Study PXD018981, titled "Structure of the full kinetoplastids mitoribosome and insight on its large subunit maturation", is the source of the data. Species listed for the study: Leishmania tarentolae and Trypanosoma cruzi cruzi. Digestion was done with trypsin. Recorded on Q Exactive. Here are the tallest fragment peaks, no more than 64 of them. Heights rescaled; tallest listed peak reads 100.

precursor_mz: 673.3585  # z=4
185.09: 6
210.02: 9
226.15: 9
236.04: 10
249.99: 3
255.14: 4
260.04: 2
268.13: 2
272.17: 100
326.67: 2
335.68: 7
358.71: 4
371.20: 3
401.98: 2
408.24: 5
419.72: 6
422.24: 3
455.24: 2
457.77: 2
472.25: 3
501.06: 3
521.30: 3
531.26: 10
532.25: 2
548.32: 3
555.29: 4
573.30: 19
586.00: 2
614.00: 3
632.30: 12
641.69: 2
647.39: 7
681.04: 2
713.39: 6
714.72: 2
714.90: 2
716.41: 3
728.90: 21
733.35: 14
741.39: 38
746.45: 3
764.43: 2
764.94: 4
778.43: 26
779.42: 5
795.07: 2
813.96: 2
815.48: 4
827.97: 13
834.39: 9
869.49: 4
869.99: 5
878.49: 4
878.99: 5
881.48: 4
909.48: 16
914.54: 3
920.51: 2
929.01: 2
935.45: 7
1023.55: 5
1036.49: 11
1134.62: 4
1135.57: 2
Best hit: RSVETPAPAPKPPQVVTTTTTGSDPR
Est. probability: 99%
Molecular formula: C115H192N34O40
Error: +0.5 ppm
Share of listed intensity explained: 80%
Backbone bonds with an ion: 16 of 25
Order not fixed by the main ion series: R1-E4, P10-K11, P12-Q14, G22-D24, P25-R26
What each peak is: 272.17: y2; 741.39: b7; 778.43: b15++; 728.90: b14++; 573.30: b5; 909.48: b9; 733.35: y7; 827.97: b16++; 632.30: y6; 1036.49: y10; 531.26: y5; 834.39: y8; 226.15: internal-PK; 647.39: internal-PKPPQV; 935.45: y9; 335.68: b6++; 419.72: b8++; 713.39: a7; 878.99: b17++ isotope; 869.99: b17-NH3++; 555.29: b5-H2O; 1134.62: b11; 869.49: b17-H2O++; 878.49: b17++; 255.14: y2-NH3; 881.48: a9; 371.20: b7++; 472.25: b4; 422.24: internal-PPQV; 521.30: internal-PPQVV; 548.32: internal-PKPPQ; 326.67: b6-H2O++; 455.24: b9++; 586.00: b17+++; 929.01: b18++